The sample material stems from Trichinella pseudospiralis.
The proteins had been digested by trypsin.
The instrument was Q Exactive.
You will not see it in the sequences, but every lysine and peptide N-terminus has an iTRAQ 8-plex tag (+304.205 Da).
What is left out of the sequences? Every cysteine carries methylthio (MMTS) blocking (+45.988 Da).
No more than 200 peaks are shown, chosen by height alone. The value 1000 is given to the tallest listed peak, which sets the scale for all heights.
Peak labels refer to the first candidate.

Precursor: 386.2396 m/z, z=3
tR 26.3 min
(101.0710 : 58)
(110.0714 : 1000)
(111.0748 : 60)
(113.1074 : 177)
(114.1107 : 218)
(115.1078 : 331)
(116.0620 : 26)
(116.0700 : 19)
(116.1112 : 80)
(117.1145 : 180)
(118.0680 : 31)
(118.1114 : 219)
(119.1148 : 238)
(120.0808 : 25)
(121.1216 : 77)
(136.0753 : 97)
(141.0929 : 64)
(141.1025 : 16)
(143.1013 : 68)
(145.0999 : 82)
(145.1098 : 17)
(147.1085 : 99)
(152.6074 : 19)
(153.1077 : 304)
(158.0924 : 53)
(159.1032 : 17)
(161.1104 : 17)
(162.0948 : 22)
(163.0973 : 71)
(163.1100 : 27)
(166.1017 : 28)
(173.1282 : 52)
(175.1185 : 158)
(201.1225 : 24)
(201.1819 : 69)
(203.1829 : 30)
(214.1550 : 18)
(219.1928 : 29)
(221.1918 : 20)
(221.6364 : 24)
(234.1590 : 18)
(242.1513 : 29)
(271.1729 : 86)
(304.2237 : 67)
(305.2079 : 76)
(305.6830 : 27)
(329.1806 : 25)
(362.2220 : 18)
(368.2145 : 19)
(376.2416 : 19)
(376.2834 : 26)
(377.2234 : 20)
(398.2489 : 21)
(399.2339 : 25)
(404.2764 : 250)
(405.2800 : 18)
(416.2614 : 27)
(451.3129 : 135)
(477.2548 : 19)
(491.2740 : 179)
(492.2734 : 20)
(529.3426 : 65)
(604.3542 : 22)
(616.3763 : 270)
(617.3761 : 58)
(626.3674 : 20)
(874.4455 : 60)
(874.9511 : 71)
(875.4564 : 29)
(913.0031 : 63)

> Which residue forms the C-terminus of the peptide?
Arginine [R].

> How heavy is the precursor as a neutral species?
1155.697 Da, obtained as 3 × (m/z − 1.00728).

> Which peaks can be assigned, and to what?
175.1185 = y1 +R; 416.2614 = y3 +QL; 529.3426 = y4 +L; 616.3763 = y5 +S; 377.2234 = y6++ +H; 404.2764 = b1 +V; 271.1729 = b2++ +H; 158.0924 = y1-NH3; 398.2489 = y3-H2O; 399.2339 = y3-NH3; 368.2145 = y6-H2O++; 305.6830 = b3-H2O++; 362.2220 = b4-H2O++; 376.2834 = a1; 173.1282 = SL-CO internal; 201.1225 = SL internal; 214.1550 = LQ-CO internal; 242.1513 = LQ internal; 329.1806 = SLQ internal; 101.0710 = Q immonium; 110.0714 = H immonium; 113.1074 = reporter ion; 114.1107 = reporter ion; 115.1078 = reporter ion; 116.1112 = reporter ion; 117.1145 = reporter ion; 118.1114 = reporter ion; 119.1148 = reporter ion; 121.1216 = reporter ion; 111.0748 = H immonium isotope; 405.2800 = b1 isotope; 617.3761 = y5 isotope

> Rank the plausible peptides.
VHSLQLR - confident

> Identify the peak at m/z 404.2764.
That peak, m/z 404.2764, is b1: the first residue (V), charge 1+.

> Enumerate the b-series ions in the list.
b1 and b2.